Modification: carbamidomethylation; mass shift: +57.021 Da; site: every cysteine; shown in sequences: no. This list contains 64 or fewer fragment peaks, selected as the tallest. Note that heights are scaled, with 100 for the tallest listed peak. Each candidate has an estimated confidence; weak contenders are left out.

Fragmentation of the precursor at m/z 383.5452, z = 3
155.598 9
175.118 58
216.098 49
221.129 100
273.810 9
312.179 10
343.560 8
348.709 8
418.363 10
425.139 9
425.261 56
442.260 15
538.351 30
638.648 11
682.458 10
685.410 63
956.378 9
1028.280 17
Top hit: TFSQFILHR
Est. probability: 0.99
Modified residues: none; Calculated mass: 1147.6138 Da; Error: -0.0 ppm; Share of listed intensity explained: 76%; Taxon: Caenorhabditis elegans; Measured neutral mass: 1147.614 Da; Order taken from the database: T1-Q4
Assigned peaks: 175.118 y_1, 312.179 y_2, 425.261 y_3, 538.351 y_4, 685.410 y_5, 221.129 a_2, 216.098 SQ internal

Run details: The sample material stems from Caenorhabditis elegans. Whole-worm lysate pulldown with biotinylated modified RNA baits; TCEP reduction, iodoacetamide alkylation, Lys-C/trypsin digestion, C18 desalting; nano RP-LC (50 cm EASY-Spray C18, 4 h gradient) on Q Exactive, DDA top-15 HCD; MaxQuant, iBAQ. Recorded for this sample: material: whole worm lysate, RNA bait pulldown; time: gravid adult; medium: NGM plates with E. coli HB101. The proteins had been digested by trypsin. The mass spectrometer was Q Exactive. Charge deconvolution was applied to those fragments whose charge was readable.